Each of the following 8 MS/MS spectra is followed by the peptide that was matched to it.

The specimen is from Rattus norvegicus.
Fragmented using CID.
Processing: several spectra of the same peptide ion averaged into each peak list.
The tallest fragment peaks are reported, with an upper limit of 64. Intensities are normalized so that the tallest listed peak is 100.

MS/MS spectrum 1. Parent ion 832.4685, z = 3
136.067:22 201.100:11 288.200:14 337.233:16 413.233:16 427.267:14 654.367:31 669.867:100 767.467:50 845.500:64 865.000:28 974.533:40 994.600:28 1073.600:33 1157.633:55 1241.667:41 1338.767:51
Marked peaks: y2 (288.200) | y7 (845.500) | y8 (974.533) | y9 (1073.600) | y11 (1241.667) | y12 (1338.767) | y12++ (669.867) | y15++ (865.000) | b4 (413.233) | b6 (654.367) | b7 (767.467) | b9 (994.600) | b10 (1157.633)
Assignment: EALVQLIVQYPPAVEPAFLEIR [0.90]

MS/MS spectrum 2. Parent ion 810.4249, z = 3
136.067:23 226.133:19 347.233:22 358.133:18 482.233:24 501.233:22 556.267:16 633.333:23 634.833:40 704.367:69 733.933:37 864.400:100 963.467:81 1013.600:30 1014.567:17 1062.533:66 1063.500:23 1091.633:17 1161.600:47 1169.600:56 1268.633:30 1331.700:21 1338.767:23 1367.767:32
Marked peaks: y3 (347.233) | y6 (704.367) | y7 (864.400) | y8 (963.467) | y8++ (482.233) | y9 (1062.533) | y10 (1161.600) | y12 (1331.700) | b5 (501.233) | b13 (1169.600) | b14 (1268.633) | b15 (1367.767)
Assignment: GLLC(+57.02)GLGAGVAEAVVVVC(+57.02)PMETVK [0.90]

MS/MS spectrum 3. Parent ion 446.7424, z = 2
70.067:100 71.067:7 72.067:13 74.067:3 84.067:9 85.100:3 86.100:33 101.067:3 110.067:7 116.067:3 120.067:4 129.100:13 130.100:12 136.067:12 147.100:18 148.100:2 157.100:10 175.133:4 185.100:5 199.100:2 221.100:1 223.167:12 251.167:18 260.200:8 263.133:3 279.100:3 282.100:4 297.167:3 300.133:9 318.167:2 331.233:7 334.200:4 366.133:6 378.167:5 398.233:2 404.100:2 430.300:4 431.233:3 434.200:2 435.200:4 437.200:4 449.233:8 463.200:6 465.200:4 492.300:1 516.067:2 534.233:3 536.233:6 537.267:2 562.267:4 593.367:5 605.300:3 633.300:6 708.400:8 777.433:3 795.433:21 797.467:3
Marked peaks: y2 (260.200) | y3 (331.233) | y4 (430.300) | y5 (593.367) | y6 (708.400) | y7 (795.433) | y7++ (398.233) | b2 (185.100) | b3 (300.133) | b4 (463.200) | b5 (562.267) | b6 (633.300) | y7-H2O (777.433) | b3-H2O (282.100) | a2 (157.100) | a6 (605.300) | int. DY (279.100) | int. SDY (366.133) | int. DYV (378.167) | int. SDYV (465.200) | imm(P) (70.067) | imm(L/I) (86.100)
Assignment: PSDYVAIK [0.99]

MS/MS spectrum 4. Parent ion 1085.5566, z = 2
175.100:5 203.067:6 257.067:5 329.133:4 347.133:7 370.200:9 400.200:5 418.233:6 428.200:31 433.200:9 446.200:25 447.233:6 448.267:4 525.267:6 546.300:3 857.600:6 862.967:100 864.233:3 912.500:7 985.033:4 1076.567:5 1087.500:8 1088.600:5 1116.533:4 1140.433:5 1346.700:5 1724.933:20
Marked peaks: y3 (433.200) | y4 (546.300) | y11 (1346.700) | y15 (1724.933) | y15++ (862.967) | y16++ (912.500) | b4 (347.133) | b5 (446.200) | y9-H2O (1087.500) | b4-H2O (329.133) | b5-H2O (428.200) | b6-H2O (525.267) | precursor-H2O++ (1076.567)
Assignment: MAGSVPPALQLEDLTTLEER [0.90]

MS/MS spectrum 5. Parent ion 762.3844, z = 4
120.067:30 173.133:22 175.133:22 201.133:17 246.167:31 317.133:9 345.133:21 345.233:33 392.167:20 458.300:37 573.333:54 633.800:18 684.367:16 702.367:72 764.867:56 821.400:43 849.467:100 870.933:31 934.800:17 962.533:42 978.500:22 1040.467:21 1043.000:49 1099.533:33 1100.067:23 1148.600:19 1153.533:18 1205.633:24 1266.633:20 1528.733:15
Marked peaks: y3 (345.233) | y4 (458.300) | y5 (573.333) | y6 (702.367) | y7 (849.467) | y8 (962.533) | y10 (1148.600) | y11 (1205.633) | b9 (1040.467) | b10 (1153.533) | b11 (1266.633) | b11++ (633.800) | b13 (1528.733) | b13++ (764.867) | b14++ (821.400) | b15++ (870.933) | b18++ (978.500) | b19++ (1043.000) | b20++ (1099.533) | y6-H2O (684.367) | a2 (173.133)
Assignment: SISEEGHHYLIFDLVTGGELFEDIVAR [0.99]

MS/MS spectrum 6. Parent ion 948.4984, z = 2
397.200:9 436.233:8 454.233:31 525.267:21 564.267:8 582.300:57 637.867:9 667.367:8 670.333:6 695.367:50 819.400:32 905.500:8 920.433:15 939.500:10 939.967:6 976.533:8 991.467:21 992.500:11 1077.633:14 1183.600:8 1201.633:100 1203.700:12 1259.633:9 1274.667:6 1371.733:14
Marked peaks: y7 (819.400) | y8 (920.433) | y9 (991.467) | y11 (1201.633) | y13 (1371.733) | b4 (397.200) | b5 (454.233) | b6 (525.267) | b7 (582.300) | b8 (695.367) | b10 (905.500) | b11 (976.533) | b12 (1077.633) | y11-H2O (1183.600) | b5-H2O (436.233) | b7-H2O (564.267) | a8 (667.367) | precursor-H2O++ (939.500) | precursor-NH3++ (939.967)
Assignment: Q(-17.03)ATLGAGLPIATPC(+57.02)TTVNK [0.90]

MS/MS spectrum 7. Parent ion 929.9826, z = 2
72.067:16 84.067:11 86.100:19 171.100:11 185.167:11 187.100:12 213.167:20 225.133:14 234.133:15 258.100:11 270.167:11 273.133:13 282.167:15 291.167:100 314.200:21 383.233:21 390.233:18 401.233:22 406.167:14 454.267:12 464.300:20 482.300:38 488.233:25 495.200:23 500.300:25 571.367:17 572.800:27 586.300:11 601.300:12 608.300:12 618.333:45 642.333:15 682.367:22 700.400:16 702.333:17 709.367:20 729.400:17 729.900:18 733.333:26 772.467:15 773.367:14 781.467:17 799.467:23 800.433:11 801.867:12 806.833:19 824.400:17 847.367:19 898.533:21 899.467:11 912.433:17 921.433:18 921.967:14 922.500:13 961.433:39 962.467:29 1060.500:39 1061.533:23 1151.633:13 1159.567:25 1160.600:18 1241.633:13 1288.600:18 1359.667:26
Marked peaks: y3 (291.167) | y4 (390.233) | y6 (618.333) | y7 (733.333) | y8 (847.367) | y9 (961.433) | y10 (1060.500) | y11 (1159.567) | y12 (1288.600) | y13 (1359.667) | y15++ (773.367) | b2 (213.167) | b3 (314.200) | b4 (401.233) | b5 (500.300) | b6 (571.367) | b7 (700.400) | b8 (799.467) | b9 (898.533) | b12 (1241.633) | y6-NH3 (601.300) | b4-H2O (383.233) | b5-H2O (482.300) | b7-H2O (682.367) | b8-H2O (781.467) | a2 (185.167) | precursor-NH3++ (921.433)
Assignment: LVTSVAEVVNNDPMVGSK [0.99]

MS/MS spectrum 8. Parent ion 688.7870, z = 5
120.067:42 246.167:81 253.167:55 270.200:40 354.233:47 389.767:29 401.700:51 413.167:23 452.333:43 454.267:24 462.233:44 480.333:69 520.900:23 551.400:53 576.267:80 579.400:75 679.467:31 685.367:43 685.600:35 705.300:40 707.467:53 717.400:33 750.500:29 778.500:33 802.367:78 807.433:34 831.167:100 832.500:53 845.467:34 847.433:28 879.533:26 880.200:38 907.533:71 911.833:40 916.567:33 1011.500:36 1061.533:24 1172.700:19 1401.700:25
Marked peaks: y4 (462.233) | y5 (576.267) | y6 (705.300) | y7 (802.367) | y7++ (401.700) | y12 (1401.700) | y17++ (1011.500) | y21+++ (807.433) | y24+++ (911.833) | b2 (270.200) | b4 (480.333) | b5 (579.400) | b6 (707.467) | b6++ (354.233) | b7 (778.500) | b8 (907.533) | b8++ (454.267) | b22+++ (831.167) | b23+++ (880.200) | b2-NH3 (253.167) | a4 (452.333) | a5 (551.400) | a6 (679.467) | a7 (750.500) | a8 (879.533) | precursor-NH3^5 (685.367)
Assignment: LRPLVQAELSVLVDVLHRPELLFPENTDAR [0.90]